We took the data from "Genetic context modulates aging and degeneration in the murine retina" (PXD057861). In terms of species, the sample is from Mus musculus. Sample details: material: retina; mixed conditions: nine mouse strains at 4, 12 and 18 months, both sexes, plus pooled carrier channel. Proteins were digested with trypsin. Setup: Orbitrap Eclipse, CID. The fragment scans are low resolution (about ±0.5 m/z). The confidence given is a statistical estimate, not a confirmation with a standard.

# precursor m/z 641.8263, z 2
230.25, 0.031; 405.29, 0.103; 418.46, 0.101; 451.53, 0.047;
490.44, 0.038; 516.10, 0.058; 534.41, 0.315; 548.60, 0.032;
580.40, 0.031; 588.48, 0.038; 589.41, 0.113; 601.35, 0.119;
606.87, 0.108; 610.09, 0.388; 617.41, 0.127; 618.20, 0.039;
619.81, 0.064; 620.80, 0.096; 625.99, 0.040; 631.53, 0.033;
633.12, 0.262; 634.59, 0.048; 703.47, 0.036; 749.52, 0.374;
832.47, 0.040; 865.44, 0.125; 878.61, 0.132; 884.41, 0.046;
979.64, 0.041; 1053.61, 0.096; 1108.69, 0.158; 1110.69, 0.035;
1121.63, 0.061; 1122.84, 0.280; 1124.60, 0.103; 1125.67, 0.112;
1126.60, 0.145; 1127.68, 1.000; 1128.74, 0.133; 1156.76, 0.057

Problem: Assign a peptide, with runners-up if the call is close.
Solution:
  (+304.21)-ISEDETER [99%]

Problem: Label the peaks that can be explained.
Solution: y3 = 405.29 | b1 = 418.46 | y4 = 534.41 | y5-H2O = 631.53 | parent-H2O++ = 633.12 | b3 = 634.59 | b4 = 749.52 | y7 = 865.44 | b5 = 878.61 | b6 = 979.64 | b7 = 1108.69

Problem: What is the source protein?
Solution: Apoptotic chromatin condensation inducer in the nucleus (Acin1, Q9JIX8), residues 897 to 904.

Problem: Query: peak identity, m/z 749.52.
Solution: m/z 749.52 is b4: the first 4 residues (ISED), charge 1+.